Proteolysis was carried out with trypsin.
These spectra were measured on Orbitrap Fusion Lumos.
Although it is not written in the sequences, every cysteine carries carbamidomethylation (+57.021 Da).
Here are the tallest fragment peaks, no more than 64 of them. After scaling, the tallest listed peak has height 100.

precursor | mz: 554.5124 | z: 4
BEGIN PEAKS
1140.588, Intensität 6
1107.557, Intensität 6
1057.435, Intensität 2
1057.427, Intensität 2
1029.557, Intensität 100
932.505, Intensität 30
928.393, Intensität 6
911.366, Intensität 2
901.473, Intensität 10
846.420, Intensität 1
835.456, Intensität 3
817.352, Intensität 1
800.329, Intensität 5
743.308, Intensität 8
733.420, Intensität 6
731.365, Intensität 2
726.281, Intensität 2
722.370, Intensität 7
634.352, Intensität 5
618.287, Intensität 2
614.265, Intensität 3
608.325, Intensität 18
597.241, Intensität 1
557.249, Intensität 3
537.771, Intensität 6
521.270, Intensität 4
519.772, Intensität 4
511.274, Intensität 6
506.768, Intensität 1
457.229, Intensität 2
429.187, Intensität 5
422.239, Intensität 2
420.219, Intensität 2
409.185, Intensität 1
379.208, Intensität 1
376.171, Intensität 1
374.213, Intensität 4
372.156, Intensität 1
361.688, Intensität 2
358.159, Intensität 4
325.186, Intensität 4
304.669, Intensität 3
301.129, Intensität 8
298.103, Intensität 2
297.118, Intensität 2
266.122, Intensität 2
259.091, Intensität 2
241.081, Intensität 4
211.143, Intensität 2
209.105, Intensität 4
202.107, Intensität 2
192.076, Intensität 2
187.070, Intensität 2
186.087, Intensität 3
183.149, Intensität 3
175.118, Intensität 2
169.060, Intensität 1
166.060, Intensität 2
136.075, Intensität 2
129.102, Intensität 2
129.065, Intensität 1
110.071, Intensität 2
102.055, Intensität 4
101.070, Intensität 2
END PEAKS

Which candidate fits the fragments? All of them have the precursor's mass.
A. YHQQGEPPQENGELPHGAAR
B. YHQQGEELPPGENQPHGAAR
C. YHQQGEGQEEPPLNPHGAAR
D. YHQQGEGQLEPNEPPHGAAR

YHQQGEGQEEPPLNPHGAAR, choice C.

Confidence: 99%
Peaks accounted for: immonium Q at 101.070, immonium E at 102.055, immonium H at 110.071, int. GA at 129.065, immonium Y at 136.075, int. GE-18 at 169.060, y1 at 175.118, int. PL-28 at 183.149, int. QG at 186.087, int. GE at 187.070, int. PL at 211.143, int. EE-18 at 241.081, int. EE at 259.091, int. HQ at 266.122, b2 at 301.129, y6^2 at 304.669, int. PLN at 325.186, y7^2 at 361.688, b6^2 at 372.156, y4 at 374.213, int. PPLN at 422.239, b3 at 429.187, y10-17^2 at 506.768, y5 at 511.274, b4 at 557.249, b5-17 at 597.241, y6 at 608.325, b5 at 614.265, y7 at 722.370, b6-17 at 726.281, b6 at 743.308, b7 at 800.329, y8 at 835.456, b8-17 at 911.366, b8 at 928.393, y9 at 932.505, y10 at 1029.557, b9 at 1057.435, y11-18 at 1140.588